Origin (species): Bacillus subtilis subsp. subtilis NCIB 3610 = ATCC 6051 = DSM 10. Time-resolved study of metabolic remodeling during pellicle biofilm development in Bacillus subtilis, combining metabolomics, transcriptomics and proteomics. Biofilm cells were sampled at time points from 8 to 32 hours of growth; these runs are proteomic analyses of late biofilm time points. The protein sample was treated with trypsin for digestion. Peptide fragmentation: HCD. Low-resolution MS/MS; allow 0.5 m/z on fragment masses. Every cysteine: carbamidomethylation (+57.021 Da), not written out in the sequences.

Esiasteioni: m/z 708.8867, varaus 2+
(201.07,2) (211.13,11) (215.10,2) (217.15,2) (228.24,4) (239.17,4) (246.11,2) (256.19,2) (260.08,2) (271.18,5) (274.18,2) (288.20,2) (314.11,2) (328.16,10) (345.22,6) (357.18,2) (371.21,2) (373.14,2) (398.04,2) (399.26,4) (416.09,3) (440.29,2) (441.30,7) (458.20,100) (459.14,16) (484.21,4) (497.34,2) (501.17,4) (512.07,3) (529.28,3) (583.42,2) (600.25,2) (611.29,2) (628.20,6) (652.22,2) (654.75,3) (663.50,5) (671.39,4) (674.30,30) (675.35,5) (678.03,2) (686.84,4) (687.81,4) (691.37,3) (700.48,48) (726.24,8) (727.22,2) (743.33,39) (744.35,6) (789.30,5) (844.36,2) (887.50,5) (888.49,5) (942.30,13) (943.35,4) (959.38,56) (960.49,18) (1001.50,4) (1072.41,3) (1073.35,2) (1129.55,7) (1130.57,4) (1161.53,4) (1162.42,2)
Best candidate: RVCLVDTDIGLR (prob. 99%)
Precursor error: +2.4 ppm
Share of listed intensity explained: 75%
Backbone bonds with an ion: 9 of 11
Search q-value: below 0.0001
Taxon: Bacillus subtilis
Neutral mass: 1415.759 Da
Order not shown by the fragments: R1-V2, L11-R12
Fragment annotation: a2 at 228.24 | b2-NH3 at 239.17 | y2-NH3 at 271.18 | y2 at 288.20 | y3-NH3 at 328.16 | y3 at 345.22 | b3-NH3 at 399.26 | b3 at 416.09 | y4-NH3 at 441.30 | y4 at 458.20 | y4+i at 459.14 | b4 at 529.28 | a5 at 600.25 | b5-NH3 at 611.29 | b5 at 628.20 | y6 at 674.30 | y6+i at 675.35 | b6-NH3 at 726.24 | b6-NH3+i at 727.22 | b6 at 743.33 | b6+i at 744.35 | y7 at 789.30 | b7 at 844.36 | y8 at 888.49 | b8-NH3 at 942.30 | b8-NH3+i at 943.35 | b8 at 959.38 | b8+i at 960.49 | y9 at 1001.50 | b9 at 1072.41 | b9+i at 1073.35 | b10 at 1129.55 | b10+i at 1130.57 | y10 at 1161.53 | y10+i at 1162.42